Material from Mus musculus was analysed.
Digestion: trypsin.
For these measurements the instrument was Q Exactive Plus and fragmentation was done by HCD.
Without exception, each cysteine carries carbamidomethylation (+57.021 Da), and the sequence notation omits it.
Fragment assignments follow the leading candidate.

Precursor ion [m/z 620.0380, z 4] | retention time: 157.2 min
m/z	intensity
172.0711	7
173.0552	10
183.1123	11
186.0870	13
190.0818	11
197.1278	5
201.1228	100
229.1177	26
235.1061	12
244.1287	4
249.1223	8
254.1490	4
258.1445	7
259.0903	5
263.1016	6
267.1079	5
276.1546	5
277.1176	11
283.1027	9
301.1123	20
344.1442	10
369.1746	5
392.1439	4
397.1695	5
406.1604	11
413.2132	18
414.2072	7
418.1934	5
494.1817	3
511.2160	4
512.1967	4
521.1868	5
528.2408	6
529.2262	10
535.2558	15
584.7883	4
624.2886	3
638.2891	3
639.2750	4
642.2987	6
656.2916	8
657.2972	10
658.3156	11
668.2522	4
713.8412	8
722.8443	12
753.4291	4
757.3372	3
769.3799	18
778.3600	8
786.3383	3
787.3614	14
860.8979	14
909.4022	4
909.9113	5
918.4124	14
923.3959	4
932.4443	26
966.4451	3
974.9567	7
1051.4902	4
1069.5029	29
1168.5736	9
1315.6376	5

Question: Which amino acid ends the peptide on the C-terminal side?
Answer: Lysine, symbol K.

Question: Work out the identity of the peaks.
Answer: 276.1546 [y2], 413.2132 [y3], 528.2408 [y4], 656.2916 [y5], 769.3799 [y6], 932.4443 [y7], 1069.5029 [y8], 535.2558 [y8++], 1168.5736 [y9], 584.7883 [y9++], 1315.6376 [y10], 658.3156 [y10++], 722.8443 [y11++], 787.3614 [y12++], 860.8979 [y13++], 918.4124 [y14++], 974.9567 [y15++], 229.1177 [b2], 344.1442 [b3], 529.2262 [b5], 757.3372 [b7], 258.1445 [y2-H2O], 638.2891 [y5-H2O], 639.2750 [y5-NH3], 1051.4902 [y8-H2O], 713.8412 [y11-H2O++], 778.3600 [y12-H2O++], 909.4022 [y14-H2O++], 511.2160 [b5-H2O], 512.1967 [b5-NH3], 966.4451 [b16-H2O++], 201.1228 [a2], 173.0552 [internal DG], 186.0870 [internal GQ], 235.1061 [internal DF-CO], 249.1223 [internal FE-CO], 259.0903 [internal EE], 263.1016 [internal DF], 267.1079 [internal HE], 277.1176 [internal FE], 301.1123 [internal DGQ], 392.1439 [internal DFE], 406.1604 [internal FEE], 521.1868 [internal DFEE], 909.9113 [y14-H2O++ iso1]

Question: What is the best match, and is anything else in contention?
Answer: DLDGQLDFEEFVHYLQDHEK - 0.99

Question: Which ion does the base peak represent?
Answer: m/z 201.1228, ion a2, the first 2 residues (DL), charge 1+, minus CO.

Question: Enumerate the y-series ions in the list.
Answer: y2, y3, y4, y5, y6, y7, y8, y9, y10, y11, y12, y13, y14 and y15.

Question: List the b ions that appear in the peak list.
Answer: b2, b3, b5 and b7.

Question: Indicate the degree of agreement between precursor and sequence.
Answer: Referenced to the computed m/z of 620.0368, the error is +1.9 ppm.